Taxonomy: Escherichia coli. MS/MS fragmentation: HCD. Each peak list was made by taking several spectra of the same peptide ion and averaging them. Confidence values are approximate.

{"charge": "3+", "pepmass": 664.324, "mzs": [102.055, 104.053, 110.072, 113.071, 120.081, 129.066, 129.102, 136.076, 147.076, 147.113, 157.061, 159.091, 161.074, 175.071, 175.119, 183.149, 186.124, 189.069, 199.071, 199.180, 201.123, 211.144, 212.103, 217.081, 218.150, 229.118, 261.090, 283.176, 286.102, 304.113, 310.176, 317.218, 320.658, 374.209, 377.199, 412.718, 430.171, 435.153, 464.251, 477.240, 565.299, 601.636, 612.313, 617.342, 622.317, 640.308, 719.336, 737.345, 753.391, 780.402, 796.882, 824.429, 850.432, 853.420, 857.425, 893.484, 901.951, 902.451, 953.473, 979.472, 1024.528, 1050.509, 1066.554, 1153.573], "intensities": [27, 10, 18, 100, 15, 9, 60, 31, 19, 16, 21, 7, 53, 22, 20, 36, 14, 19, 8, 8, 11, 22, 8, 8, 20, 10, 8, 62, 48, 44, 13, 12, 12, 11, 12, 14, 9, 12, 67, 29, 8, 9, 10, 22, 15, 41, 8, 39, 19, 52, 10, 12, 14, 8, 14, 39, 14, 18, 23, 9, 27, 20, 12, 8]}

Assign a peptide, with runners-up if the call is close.
- GMPLYEHIAELN(+0.98)GTPGKY, probability 99%

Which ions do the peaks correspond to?
  310.176 y2
  464.251 y4
  565.299 y5
  622.317 y6
  737.345 y7
  850.432 y8
  979.472 y9
  1050.509 y10
  796.882 y14++
  853.420 y15++
  901.951 y16++
  601.636 y16+++
  189.069 b2
  147.076 y2-NH3++
  719.336 y7-H2O
  161.074 a2
  283.176 internal-PGK
  374.209 internal-PLY
  430.171 internal-YEH
  640.308 internal-PLYEH
  753.391 internal-PLYEHI
  102.055 imm E
  104.053 imm M
  110.072 imm H
  136.076 imm Y
  902.451 y16++ 13C